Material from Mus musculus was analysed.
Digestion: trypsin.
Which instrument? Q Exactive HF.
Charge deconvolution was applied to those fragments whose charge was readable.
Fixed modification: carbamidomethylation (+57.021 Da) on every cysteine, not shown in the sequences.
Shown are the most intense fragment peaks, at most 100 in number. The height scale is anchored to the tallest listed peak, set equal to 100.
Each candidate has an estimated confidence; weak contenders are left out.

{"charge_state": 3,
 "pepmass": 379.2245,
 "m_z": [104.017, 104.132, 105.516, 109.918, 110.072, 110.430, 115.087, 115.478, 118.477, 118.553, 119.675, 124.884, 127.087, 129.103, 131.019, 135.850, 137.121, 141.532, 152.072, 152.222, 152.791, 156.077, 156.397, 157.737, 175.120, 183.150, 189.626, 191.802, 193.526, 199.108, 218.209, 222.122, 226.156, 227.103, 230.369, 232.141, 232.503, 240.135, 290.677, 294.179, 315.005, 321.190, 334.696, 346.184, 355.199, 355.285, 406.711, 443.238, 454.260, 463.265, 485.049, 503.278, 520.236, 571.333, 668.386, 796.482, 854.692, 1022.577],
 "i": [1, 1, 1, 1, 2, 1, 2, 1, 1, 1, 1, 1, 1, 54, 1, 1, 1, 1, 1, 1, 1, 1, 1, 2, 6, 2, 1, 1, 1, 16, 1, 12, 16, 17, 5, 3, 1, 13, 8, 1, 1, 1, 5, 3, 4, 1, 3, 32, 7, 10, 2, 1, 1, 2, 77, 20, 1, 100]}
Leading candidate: LPEKPKPNGR
P(correct): 0.99
Molecular formula: C50H86N16O14
Theoretical neutral mass: 1134.6509 Da
Intensity explained: 72%
Backbone bonds with an ion: 9 of 9
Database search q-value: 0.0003
Protein's organism: Mus musculus
Precursor neutral mass: 1134.652 Da
Residues the ladder does not order: none
Assigned peaks: 1022.577 -> y9, 668.386 -> y6, 443.238 -> y4, 796.482 -> y7, 227.103 -> int(PE), 199.108 -> int(PE-CO), 226.156 -> int(KP), 222.122 -> y4^2+, 463.265 -> y8^2+, 454.260 -> y8-H2O^2+, 175.120 -> y1, 334.696 -> y6^2+, 355.199 -> int(PEK), 232.141 -> y2, 346.184 -> y3, 571.333 -> y5, 183.150 -> a2, 503.278 -> y9-NH3^2+